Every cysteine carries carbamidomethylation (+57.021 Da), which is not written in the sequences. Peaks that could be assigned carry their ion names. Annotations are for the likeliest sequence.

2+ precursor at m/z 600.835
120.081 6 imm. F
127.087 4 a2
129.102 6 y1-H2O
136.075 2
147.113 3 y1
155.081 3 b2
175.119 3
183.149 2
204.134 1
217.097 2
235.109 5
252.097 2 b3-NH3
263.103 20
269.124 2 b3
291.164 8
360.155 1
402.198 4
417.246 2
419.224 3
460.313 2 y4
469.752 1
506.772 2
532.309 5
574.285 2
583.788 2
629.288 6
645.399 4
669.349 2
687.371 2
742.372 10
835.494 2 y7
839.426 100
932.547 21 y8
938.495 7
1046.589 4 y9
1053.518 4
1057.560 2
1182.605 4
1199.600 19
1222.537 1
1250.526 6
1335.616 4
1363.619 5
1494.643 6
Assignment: GPNPDFLTLVK (99%)
PTMs: none
Elemental formula: C56H89N13O16
Calculated monoisotopic mass: 1199.6550 Da
Intensity explained: 18%
Bond coverage: 5 of 10
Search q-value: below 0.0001
Source protein: Pyridoxal phosphate homeostasis protein (LOC113494698, A0A7E5VKU6)
Measured neutral mass: 1199.655 Da
Residues whose order the peaks leave open: G1-P2, D5-L7, T8-V10

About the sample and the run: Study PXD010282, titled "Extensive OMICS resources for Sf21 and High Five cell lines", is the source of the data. Organisms in this study: Spodoptera frugiperda and Trichoplusia ni. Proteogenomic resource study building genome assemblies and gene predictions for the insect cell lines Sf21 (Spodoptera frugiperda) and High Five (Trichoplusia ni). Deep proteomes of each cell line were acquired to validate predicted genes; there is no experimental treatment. Conditions of this sample: strain: High Five; material: cells; extract: tryptic peptides, high pH reversed-phase prefractionated; method: MaxQuant Andromeda peak list, HCD FTMS. The proteins underwent trypsin digestion. These are deconvoluted peaks, so an ion of higher charge, the precursor included, can appear at its 1+ m/z.